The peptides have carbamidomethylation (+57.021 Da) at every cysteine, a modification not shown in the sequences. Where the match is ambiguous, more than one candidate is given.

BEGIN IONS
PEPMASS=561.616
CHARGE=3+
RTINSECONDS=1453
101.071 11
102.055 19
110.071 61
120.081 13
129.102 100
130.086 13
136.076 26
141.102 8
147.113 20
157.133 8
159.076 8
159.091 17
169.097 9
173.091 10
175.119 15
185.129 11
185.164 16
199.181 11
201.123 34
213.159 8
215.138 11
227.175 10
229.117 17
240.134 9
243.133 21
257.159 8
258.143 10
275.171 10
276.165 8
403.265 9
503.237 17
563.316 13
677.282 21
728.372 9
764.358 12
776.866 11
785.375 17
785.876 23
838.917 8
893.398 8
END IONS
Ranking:
#1 LN[Deamidated]DTHNELNDIKQK (highly likely, 85%)
Modifications: deamidation on N2
Protein: Testis-specific gene 10 protein (TSGA10, Q9BZW7)
Residues: 375-388
Species: Homo sapiens
Precursor neutral mass: 1681.826 Da
Peak identities: y1-H2O = 129.102, H immonium = 110.071, a2 = 201.123, y13++ 13C = 785.876, y1 = 147.113, E immonium = 102.055, b2 = 229.117, y13++ = 785.375, y1-NH3 = 130.086, y13-NH3++ = 776.866, Q immonium = 101.071, y2-NH3 = 258.143, y2 = 275.171, y3 = 403.265, y2-H2O = 257.159

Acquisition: Sample organism: Homo sapiens. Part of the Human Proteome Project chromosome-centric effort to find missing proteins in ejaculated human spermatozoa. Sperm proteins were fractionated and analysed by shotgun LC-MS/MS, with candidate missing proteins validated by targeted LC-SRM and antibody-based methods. Enzyme used for proteolysis: trypsin. Fragmentation mode: HCD.